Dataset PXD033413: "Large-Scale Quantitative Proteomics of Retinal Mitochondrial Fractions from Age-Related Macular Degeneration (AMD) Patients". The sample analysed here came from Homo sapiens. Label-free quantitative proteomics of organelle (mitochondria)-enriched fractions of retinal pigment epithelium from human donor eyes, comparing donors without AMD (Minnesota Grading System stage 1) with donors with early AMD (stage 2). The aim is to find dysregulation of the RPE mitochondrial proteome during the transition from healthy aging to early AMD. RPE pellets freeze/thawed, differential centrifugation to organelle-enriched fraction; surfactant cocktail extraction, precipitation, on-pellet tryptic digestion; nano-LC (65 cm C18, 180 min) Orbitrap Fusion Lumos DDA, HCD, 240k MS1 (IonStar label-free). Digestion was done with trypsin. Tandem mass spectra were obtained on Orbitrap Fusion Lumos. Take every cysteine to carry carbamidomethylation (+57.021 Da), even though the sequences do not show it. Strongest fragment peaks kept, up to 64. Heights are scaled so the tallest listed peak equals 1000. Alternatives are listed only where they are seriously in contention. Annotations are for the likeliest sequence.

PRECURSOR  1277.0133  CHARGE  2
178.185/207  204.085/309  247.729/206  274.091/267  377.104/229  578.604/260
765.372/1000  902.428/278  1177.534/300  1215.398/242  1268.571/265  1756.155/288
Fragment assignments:
m/z 765.372: y6
m/z 902.428: y7
m/z 1177.534: y10
Call: CASGFTGEDCQYSTSHPCFVSR
ID confidence: low
Precursor neutral mass: 2552.012 Da